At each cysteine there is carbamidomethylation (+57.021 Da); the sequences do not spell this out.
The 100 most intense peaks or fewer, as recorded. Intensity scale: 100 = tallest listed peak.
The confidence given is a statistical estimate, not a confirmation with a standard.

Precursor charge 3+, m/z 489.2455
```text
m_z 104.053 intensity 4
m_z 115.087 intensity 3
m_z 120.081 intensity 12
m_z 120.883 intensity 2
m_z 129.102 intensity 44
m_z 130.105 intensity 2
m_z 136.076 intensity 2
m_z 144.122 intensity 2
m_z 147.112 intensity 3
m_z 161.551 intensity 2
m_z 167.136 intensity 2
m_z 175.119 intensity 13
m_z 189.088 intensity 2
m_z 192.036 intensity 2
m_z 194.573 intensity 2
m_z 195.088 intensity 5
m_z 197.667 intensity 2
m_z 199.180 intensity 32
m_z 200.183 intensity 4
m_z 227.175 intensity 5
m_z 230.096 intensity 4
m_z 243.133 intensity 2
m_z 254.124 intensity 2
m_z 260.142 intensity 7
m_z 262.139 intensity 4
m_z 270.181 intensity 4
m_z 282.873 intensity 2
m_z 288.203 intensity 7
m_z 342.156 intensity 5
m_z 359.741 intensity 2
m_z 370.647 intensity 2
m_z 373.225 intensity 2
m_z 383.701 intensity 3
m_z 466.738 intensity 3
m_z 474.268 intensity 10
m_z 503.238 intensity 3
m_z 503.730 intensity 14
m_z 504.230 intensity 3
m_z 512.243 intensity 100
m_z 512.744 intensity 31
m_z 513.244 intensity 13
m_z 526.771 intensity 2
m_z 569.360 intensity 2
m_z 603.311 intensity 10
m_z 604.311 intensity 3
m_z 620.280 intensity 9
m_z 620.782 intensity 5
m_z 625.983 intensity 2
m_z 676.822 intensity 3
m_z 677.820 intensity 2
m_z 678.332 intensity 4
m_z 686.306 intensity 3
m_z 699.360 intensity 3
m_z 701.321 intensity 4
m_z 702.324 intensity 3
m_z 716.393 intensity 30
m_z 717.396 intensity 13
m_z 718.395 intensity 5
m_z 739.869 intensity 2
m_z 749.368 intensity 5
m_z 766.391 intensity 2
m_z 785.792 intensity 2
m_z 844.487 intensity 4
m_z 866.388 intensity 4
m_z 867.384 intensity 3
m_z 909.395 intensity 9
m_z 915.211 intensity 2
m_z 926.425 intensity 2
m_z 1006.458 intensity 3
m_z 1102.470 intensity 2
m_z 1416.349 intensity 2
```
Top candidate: LITDPCASNRYR
P(correct): 0.99
Mods: only the fixed ones
Molecular formula: C61H100N20O20S
Monoisotopic mass: 1464.7143 Da
Precursor error: +0.2 ppm
Bonds covered: 6 of 11
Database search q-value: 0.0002
Fragment assignments: y1 = 175.119 | y6 = 766.391 | y6(2+) = 383.701 | y7 = 926.425 | y8(2+) = 512.243 | y10(2+) = 620.280 | y11(2+) = 676.822 | b2 = 227.175 | y5-17 = 678.332 | y6-17 = 749.368 | y7-17 = 909.395 | y8-17 = 1006.458 | y8-18(2+) = 503.238 | y8-17(2+) = 503.730 | a2 = 199.180 | internal-PCASNR = 686.306 | immonium Y = 136.076 | a2 M+1 = 200.183 | y8-17(2+) M+1 = 504.230 | y8(2+) M+1 = 512.744 | y8(2+) M+2 = 513.244 | y10(2+) M+1 = 620.782

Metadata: The sample was prepared from Sparus aurata. Conditions of this sample: material: skin mucus; treatment: hypoxia. For digestion, trypsin was used. What were the spectra measured on? Q Exactive.